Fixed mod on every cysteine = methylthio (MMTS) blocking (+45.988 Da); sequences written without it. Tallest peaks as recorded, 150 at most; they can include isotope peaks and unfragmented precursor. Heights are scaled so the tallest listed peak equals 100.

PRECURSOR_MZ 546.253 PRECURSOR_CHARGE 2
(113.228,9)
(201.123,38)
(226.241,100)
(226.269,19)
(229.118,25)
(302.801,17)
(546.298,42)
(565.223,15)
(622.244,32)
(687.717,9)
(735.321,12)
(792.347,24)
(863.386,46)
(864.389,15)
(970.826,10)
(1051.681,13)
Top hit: VEAGLGSGPCR, 99%
Molecular formula: C43H74N14O15S2
Share of listed intensity explained: 49%
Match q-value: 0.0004
From protein: MMS19 nucleotide excision repair protein homolog (MMS19, Q96T76)
Location: 785-795
Measured neutral mass: 1090.491 Da
Order not shown by the fragments: V1-E2, S7-R11
Labelled peaks:
565.223  y5+
622.244  y6+
735.321  y7+
792.347  y8+
863.386  y9+
229.118  b2+
201.123  a2+
864.389  y9+ iso1

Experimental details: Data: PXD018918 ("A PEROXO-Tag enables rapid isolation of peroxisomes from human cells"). The specimen is from Homo sapiens. Sample details: strain: HEK293T; material: whole-cell lysate; extract: none (whole-cell digest); pool: Control-PEROXO and HA-PEROXO cells combined, high pH fractionated. For digestion, trypsin was used. Spectra were acquired on Q Exactive HF-X.